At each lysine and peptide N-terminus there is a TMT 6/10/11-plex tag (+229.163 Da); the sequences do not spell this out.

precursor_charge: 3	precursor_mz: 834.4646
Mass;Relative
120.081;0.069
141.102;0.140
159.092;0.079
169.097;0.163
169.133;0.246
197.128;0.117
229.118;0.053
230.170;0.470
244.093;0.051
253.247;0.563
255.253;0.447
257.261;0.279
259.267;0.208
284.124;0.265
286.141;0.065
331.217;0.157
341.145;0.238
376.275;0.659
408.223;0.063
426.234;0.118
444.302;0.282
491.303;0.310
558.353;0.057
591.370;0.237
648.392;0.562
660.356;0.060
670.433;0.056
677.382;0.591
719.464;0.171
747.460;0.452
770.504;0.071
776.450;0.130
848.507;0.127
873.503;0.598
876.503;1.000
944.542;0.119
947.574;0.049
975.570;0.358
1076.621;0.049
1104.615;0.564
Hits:
#1 TLFGVEVEPADGLAPVWDK	0.99
Molecular formula: C111[13C]8H183N23[15N]2O33
Monoisotopic mass: 2500.3619 Da
Precursor mass error: +4.0 ppm
Share of listed intensity explained: 82%
Cleavages seen: 14 of 18
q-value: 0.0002
Source protein: oligopeptidase A (KIW84_023900, A0A9D5BCB2)
Position in protein: 468-486
Taxon: Pisum sativum
Neutral mass: 2500.372 Da
Stretches of unproven order: P9-L13
Marked peaks:
  120.081 immonium F
  141.102 int PA-CO
  159.092 immonium W
  169.097 int PA
  169.133 int PV-CO
  197.128 int PV
  229.118 int VE
  230.170 tag ion
  244.093 int ADG
  284.124 int PAD
  286.141 int GVE
  331.217 b1
  341.145 int PADG
  376.275 y1
  444.302 b2
  491.303 y2
  591.370 b3
  648.392 b4
  660.356 y3-NH3
  677.382 y3
  719.464 a5
  747.460 b5
  776.450 y4
  848.507 a6
  873.503 y5
  876.503 b6
  944.542 y6
  947.574 a7
  975.570 b7
  1076.621 a8
  1104.615 b8

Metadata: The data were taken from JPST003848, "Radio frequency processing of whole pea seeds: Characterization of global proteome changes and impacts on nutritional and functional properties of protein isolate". Taxon: Lathyrus oleraceus subsp. oleraceus. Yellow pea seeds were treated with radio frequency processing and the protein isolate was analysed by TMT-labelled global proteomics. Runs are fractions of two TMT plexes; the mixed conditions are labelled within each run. Sample conditions: material: seed protein isolate. The protein sample was treated with trypsin for digestion. Instrument: Q Exactive.